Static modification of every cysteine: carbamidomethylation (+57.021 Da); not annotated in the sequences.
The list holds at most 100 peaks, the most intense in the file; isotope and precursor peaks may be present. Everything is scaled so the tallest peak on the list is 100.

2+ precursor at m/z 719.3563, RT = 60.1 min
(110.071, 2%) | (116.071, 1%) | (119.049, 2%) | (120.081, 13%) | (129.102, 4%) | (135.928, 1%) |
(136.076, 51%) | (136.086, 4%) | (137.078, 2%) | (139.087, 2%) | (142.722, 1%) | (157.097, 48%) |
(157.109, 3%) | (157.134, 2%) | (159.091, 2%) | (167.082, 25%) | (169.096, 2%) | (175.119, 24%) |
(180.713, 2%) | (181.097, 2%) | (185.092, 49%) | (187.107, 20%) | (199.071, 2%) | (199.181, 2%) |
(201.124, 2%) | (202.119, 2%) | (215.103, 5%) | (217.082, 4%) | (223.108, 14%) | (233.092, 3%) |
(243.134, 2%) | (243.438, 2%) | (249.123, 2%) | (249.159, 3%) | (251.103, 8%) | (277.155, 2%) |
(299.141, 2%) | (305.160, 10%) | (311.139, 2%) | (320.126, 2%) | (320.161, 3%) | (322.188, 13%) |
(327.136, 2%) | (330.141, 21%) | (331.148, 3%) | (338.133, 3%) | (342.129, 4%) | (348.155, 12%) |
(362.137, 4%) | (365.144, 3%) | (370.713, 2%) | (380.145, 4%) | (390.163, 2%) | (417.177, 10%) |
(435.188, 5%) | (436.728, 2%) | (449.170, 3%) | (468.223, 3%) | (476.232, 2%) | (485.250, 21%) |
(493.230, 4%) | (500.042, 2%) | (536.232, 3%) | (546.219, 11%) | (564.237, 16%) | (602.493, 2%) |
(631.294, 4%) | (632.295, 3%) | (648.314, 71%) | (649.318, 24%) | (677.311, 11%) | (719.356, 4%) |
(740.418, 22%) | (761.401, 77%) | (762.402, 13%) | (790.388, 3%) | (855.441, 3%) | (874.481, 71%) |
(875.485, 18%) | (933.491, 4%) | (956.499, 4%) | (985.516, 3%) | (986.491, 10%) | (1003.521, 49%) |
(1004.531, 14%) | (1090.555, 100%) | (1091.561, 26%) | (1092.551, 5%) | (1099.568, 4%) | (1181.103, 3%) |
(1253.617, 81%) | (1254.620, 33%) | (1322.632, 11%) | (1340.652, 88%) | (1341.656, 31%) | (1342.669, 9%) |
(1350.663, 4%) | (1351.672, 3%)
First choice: PSYSELIYYFR
Estimated probability: 0.99
PTMs: none
Elemental formula: C70H96N14O19
Monoisotopic mass: 1436.6976 Da
Error: +0.3 ppm
Bonds covered: 10 of 10
Protein: Xaa-Arg dipeptidase (PM20D2, Q8IYS1)
Residues: 266-276
Taxon: Homo sapiens
Measured neutral mass: 1436.698 Da
Assignments:
imm. F 120.08
imm. Y 136.08
imm. Y 13C 137.08
a(2) 157.10
y(1)-18 157.11
b(2)-18 167.08
y(1) 175.12
b(2) 185.09
internal-SE-18 199.07
internal-SE 217.08
internal-SY-28 223.11
internal-SY-18 233.09
internal-EL 243.13
internal-IY-28 249.16
internal-SY 251.10
internal-IY 277.16
internal-YY-28 299.14
y(2)-17 305.16
internal-YF 311.14
internal-SYS-18 320.13
a(3) 320.16
y(2) 322.19
internal-YY 327.14
b(3)-18 330.14
internal-SYS 338.13
b(3) 348.16
internal-YSE-18 362.14
internal-YSE 380.15
b(4)-18 417.18
b(4) 435.19
y(3)-17 468.22
y(3) 485.25
internal-YSEL 493.23
a(5) 536.23
b(5)-18 546.22
b(5) 564.24
y(4)-17 631.29
y(4)-17 13C 632.30
y(4) 648.31
a(6) 649.32
b(6) 677.31
p(2+) 719.36
y(5) 761.40
y(5) 13C 762.40
y(6) 874.48
y(6) 13C 875.49
y(7)-18 985.52
y(7)-17 986.49
y(7) 1003.52
y(7) 13C 1004.53
y(8) 1090.56
y(8) 13C 1091.56
y(9) 1253.62
y(9) 13C 1254.62
y(10)-18 1322.63
y(10) 1340.65
y(10) 13C 1341.66
y(10) 13C2 1342.67

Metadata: This one is from Homo sapiens. Fragmentation | HCD.